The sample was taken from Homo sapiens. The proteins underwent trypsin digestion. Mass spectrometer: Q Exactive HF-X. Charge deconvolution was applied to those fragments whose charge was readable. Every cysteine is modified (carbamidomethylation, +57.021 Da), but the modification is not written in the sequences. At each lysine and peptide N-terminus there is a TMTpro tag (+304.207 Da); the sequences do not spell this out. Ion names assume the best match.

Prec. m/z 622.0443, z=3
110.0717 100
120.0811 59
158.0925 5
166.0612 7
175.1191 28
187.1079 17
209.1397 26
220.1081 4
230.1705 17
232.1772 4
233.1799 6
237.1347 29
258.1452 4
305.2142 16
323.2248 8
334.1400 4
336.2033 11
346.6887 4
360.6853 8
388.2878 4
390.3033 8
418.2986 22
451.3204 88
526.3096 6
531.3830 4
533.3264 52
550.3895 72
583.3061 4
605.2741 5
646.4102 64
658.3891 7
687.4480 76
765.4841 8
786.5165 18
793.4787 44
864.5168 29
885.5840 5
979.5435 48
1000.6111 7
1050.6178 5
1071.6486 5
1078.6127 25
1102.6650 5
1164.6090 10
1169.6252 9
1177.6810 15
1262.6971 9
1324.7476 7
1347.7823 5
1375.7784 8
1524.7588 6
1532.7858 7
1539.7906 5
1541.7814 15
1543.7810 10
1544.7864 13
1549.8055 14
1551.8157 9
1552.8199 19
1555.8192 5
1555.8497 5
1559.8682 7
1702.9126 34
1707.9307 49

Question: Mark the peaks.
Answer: 110.07 imm. H; 120.08 imm. F; 209.14 int(VH-CO); 237.13 int(VH); 305.21 whole tag; 334.14 int(FAN(+0.98)); 336.20 int(VVH); 390.30 a1; 418.30 b1; 451.32 y1; 533.33 b2; 550.39 y2; 646.41 b3; 687.45 y3; 765.48 a4; 786.52 y4; 793.48 b4; 864.52 b5; 885.58 y5; 979.54 b6; 1000.61 y6; 1050.62 a7; 1071.65 y7; 1078.61 b7; 1177.68 b8

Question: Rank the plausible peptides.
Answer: LDLFAN(+0.98)VVHVK
Chance of being right: 0.99